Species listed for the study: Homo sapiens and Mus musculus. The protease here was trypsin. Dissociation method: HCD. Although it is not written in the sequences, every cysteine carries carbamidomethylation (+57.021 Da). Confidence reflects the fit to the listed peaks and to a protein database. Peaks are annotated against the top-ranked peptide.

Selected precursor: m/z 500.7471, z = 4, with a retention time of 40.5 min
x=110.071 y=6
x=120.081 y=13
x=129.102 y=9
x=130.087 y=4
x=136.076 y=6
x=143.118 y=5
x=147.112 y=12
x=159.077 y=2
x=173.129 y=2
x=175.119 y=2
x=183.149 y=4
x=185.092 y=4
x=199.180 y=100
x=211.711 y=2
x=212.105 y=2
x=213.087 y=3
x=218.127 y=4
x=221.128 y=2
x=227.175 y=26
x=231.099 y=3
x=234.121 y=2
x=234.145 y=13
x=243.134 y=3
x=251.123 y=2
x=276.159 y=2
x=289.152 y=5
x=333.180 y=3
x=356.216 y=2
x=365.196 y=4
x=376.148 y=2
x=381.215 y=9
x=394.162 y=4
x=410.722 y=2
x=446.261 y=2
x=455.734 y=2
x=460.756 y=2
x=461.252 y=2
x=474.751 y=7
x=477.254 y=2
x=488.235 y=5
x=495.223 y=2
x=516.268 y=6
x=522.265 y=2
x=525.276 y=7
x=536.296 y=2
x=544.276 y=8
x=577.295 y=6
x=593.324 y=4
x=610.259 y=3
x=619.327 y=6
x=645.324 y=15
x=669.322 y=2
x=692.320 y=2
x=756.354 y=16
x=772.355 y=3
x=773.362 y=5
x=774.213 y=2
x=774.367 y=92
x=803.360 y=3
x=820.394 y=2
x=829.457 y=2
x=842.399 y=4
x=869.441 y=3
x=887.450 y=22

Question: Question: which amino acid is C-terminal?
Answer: Lysine (K)

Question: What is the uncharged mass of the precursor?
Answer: First m/z − 1.00728, then × 4: 1998.959 Da.

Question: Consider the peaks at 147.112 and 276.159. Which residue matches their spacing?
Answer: Between the peaks lies a gap of 129.047, matching glutamate (E), for which the residue mass is 129.043.

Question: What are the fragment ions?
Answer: immonium F 120.081; y1 147.112; y1-H2O 129.102; b8++ 474.751; b9++ 525.276; y5 577.295; immonium H 110.071; b9-H2O++ 516.268; y5++ 289.152; y1-NH3 130.087; y7-NH3 803.360; y3 333.180; b7++ 410.722; y2 276.159; y6 692.320; y7 820.394

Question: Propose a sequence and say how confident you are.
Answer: DRLHLQGQTMQDPFGEK
How sure: 0.99
Probable second peptide in the scan: LIETYFSK [z=2] - b2 227.175; y2 234.145; b3 356.216; y3 381.215; y4 544.276; y5 645.324; y6 774.367; y7 887.450